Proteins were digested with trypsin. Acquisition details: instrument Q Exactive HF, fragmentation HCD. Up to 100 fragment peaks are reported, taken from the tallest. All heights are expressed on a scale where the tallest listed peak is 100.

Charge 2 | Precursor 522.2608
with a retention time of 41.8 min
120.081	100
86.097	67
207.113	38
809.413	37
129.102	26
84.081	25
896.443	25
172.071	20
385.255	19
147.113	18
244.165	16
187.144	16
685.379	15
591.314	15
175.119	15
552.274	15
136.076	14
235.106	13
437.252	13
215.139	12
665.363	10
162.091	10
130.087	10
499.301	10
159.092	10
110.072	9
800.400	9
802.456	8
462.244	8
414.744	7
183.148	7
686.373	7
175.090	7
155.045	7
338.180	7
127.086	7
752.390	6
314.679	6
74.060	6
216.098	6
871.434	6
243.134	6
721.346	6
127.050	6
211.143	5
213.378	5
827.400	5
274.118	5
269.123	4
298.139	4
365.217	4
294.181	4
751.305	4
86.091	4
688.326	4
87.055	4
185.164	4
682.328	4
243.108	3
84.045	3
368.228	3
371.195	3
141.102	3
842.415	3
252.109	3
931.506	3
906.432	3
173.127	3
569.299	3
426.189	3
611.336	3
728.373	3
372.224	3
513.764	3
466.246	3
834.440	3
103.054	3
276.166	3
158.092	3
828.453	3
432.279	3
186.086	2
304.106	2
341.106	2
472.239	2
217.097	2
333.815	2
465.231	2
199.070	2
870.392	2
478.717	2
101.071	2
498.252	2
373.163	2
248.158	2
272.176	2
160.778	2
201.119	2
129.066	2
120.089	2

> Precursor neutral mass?
Using (m/z − 1.00728) × 2, the mass is 1042.507 Da.

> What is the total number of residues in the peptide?
9 residues long.

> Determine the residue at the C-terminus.
R, that is, arginine.

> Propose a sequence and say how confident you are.
FSGSLDVYR, 0.99

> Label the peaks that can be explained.
ion	m/z
L/I immonium	86.097
F immonium	120.081
Y immonium	136.076
y1-NH3+	158.092
y1+	175.119
a2+	207.113
b2-H2O+	217.097
b2+	235.106
b3-H2O+	274.118
y2+	338.180
y3+	437.252
y4+	552.274
y5+	665.363
b7-H2O+	688.326
y6+	752.390
y7+	809.413
y8+	896.443

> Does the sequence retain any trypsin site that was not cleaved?
No.

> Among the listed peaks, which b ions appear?
b2.

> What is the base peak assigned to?
mz=120.081; ion=F immonium; description=the immonium ion of phenylalanine

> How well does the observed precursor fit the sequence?
The computed m/z is 522.2615; the error is therefore -1.3 ppm.